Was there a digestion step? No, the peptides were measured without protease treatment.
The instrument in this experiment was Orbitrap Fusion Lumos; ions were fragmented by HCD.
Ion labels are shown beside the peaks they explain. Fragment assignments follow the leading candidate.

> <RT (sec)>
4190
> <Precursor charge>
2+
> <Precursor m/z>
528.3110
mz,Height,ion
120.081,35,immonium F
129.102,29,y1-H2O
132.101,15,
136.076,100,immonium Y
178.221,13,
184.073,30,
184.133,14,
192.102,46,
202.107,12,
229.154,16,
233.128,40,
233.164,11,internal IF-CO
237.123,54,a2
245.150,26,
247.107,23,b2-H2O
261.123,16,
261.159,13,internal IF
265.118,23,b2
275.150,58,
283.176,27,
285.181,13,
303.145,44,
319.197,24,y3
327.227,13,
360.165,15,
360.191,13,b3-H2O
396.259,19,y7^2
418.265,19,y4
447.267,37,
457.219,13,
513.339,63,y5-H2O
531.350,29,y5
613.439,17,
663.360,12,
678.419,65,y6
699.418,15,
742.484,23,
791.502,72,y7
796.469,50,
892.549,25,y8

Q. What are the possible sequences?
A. YTIFIVATK
Match probability: 99%

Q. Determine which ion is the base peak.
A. m/z 136.076 corresponds to immonium Y, i.e. the immonium ion of tyrosine.

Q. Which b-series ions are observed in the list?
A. b2.

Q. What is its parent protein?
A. Trimeric intracellular cation channel type B (TMEM38B, Q9NVV0), residues 212 to 220.